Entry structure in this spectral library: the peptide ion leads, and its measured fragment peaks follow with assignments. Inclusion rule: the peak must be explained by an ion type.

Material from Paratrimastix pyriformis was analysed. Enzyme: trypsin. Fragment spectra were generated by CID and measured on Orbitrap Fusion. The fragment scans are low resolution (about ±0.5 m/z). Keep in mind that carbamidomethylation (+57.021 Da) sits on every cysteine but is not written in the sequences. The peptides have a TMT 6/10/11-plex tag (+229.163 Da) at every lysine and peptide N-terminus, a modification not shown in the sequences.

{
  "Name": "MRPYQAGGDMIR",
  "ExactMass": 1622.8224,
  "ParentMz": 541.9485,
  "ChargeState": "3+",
  "mass_to_charge": [175.3, 389.2, 419.3, 420.3, 453.3, 488.8, 500.3, 536.2, 554.5, 591.2, 603.4, 648.2, 668.9, 719.5, 725.5, 760.5, 1336.7],
  "height": [5, 2, 31, 3, 3, 3, 5, 7, 4, 2, 100, 8, 31, 9, 17, 3, 1],
  "ion": ["y1", "b4++", "y3", "y3 M+1", "b5++", "b6++", "b2-NH3", "parent-H2O+++", "y10++", "y5", "b9++", "y6", "b10++", "y7", "b11++", "b4-NH3", "b10"]
}
Posterior probability: 99%